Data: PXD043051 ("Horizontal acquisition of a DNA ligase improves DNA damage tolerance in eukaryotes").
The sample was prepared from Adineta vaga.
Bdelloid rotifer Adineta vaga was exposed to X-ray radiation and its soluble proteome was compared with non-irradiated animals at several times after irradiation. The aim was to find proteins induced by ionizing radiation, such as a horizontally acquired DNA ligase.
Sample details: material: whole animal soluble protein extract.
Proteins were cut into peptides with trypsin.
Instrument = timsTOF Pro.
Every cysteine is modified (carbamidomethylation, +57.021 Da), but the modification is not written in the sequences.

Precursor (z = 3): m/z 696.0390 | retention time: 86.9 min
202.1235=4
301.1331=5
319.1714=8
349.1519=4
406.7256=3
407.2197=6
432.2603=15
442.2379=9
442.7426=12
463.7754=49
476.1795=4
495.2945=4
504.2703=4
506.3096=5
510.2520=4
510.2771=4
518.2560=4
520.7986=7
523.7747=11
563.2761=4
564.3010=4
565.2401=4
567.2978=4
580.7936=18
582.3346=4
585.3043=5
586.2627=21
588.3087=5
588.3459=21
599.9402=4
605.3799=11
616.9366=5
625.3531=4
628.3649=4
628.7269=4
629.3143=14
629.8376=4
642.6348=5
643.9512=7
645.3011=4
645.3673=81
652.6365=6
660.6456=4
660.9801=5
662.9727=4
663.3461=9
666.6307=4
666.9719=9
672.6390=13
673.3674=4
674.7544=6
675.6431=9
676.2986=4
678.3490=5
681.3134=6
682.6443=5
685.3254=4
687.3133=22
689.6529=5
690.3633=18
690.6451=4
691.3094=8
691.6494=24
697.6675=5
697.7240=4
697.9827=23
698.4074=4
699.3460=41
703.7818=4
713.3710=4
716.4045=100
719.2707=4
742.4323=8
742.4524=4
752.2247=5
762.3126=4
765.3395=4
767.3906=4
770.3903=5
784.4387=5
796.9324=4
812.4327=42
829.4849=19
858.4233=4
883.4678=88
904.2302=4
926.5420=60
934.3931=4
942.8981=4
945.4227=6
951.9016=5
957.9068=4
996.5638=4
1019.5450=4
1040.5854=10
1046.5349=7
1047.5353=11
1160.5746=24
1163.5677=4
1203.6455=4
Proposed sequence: HYGIDILAYNPLAGGVLSGR
P(correct): 99%
PTMs: none
Molecular formula: C95H148N26O27
Calculated mass: 2085.1007 Da
Explained intensity: 62%
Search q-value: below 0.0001
Measured neutral mass: 2085.095 Da
Stretches of unproven order: H1-Y2, G3-D5, G15-V16, S18-R20
Fragment matches:
- 301.1331: b2
- 319.1714: y3
- 349.1519: internal AYN
- 406.7256: b7^2
- 432.2603: y4
- 442.2379: b8^2
- 463.7754: y10^2
- 495.2945: internal PLAGGV
- 520.7986: y11^2
- 523.7747: b9^2
- 580.7936: b10^2
- 586.2627: b5
- 588.3459: y6
- 629.3143: b11^2
- 645.3673: y7
- 690.3633: prec-NH3^3
- 699.3460: b6
- 716.4045: y8
- 784.4387: a7
- 812.4327: b7
- 829.4849: y9
- 883.4678: b8
- 926.5420: y10
- 1040.5854: y11
- 1046.5349: b9
- 1160.5746: b10
- 1203.6455: y12